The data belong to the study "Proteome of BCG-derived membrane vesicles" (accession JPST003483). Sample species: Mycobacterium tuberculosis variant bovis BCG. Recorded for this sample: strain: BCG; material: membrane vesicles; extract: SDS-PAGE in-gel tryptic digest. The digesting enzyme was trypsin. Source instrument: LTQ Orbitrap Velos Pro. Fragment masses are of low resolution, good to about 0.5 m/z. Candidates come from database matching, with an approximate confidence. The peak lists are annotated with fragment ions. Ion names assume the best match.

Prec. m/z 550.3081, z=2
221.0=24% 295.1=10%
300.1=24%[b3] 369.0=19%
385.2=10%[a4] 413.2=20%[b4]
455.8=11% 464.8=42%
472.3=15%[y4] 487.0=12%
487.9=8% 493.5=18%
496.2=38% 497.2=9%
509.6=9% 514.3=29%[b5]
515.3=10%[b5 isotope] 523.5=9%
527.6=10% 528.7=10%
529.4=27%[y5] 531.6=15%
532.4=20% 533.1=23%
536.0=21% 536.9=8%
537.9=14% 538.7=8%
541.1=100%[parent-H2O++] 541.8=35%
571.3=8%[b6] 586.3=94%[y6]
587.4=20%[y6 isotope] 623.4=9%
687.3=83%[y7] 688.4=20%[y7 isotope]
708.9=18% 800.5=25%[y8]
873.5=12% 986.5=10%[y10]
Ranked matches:
- IGELTGGPVTR (99%)
PTMs: none
Elemental formula: C47H82N14O16
Theoretical neutral mass: 1098.6033 Da
Matched intensity: 54%
Backbone bonds with an ion: 6 of 10
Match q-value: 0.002
Precursor neutral mass: 1098.602 Da